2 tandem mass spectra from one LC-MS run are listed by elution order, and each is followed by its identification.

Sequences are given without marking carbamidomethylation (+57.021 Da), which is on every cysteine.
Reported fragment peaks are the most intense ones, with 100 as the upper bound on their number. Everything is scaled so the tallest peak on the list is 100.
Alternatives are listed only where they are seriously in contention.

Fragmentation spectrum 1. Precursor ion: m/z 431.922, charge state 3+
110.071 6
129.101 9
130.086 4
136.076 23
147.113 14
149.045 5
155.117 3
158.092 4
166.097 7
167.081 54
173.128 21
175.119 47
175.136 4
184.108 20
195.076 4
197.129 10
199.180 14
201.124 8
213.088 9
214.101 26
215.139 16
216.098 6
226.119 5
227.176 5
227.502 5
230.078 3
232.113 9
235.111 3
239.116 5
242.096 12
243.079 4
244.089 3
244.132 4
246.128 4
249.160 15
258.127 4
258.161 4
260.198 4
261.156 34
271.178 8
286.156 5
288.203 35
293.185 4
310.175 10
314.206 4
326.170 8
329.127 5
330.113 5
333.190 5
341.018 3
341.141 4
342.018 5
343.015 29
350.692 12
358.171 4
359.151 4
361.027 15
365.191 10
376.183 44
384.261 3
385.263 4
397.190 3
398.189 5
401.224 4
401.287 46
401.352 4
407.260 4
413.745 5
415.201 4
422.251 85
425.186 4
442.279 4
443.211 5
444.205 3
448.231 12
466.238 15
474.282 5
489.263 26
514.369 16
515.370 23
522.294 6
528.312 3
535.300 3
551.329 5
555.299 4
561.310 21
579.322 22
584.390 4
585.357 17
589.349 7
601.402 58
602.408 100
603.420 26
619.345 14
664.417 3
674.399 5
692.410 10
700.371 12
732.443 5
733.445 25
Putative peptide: NLHTLILIN[+0.9840]NK [95%]
Chemical formula: C58H100N16O17 | Theoretical neutral mass: 1292.7452 Da | Share of listed intensity explained: 20%
Peaks accounted for: H immonium at 110.07, y1-H2O at 129.10, y1-NH3 at 130.09, y1 at 147.11, y2-NH3 at 244.13, y2 at 261.16, y3-H2O at 358.17, y3-NH3 at 359.15, b3 at 365.19, y3 at 376.18, b4-H2O at 448.23, b4 at 466.24, y4 at 489.26, a5 at 551.33, b5-H2O at 561.31, b5 at 579.32, a6 at 664.42, b6-H2O at 674.40, b6 at 692.41

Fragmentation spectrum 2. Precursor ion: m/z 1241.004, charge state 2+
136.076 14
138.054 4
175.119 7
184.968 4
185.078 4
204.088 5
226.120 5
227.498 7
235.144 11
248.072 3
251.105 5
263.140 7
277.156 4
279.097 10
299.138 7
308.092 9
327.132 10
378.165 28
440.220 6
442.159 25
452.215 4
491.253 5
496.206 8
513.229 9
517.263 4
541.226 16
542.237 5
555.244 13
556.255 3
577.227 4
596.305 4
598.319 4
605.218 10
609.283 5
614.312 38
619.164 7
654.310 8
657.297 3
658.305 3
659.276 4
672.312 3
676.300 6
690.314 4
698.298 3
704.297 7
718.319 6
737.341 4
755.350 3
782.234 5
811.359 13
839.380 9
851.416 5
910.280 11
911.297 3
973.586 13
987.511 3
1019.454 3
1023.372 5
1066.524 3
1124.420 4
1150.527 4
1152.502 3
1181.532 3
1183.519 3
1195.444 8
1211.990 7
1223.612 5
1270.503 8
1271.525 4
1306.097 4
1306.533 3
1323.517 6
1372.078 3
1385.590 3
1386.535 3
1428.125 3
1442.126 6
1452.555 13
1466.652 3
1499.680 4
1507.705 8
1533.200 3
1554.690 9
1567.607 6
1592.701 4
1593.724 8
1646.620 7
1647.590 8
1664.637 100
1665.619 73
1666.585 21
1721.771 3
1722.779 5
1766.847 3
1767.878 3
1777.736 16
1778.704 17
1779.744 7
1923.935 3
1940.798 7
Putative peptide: VYDYYLPDEQATIQYSDSCE and a sodium ion in place of a proton (+21.982 Da), position not fixed by the fragments [90%]
Peaks accounted for: Y immonium at 136.08, a2 at 235.14, b2 at 263.14, y2 at 308.09, b3 at 378.17, internal YYL at 440.22, internal YDY at 442.16, b4 at 541.23, internal DYYL at 555.24, y5 at 619.16, a5 at 676.30, b5 at 704.30, y6 at 782.23, y7 at 910.28, y8 at 1023.37, y9 at 1124.42, y10 at 1195.44, y11 at 1323.52, y12 at 1452.56, b13-NH3 at 1554.69, y13 at 1567.61, y14-H2O at 1646.62, y14-NH3 at 1647.59, y14 at 1664.64, y15 at 1777.74, y16 at 1940.80

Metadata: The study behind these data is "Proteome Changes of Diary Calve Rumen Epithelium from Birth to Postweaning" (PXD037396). The sample is from Bos taurus. Enzymatic digestion was performed using trypsin. Which instrument and fragmentation? Q Exactive HF and HCD.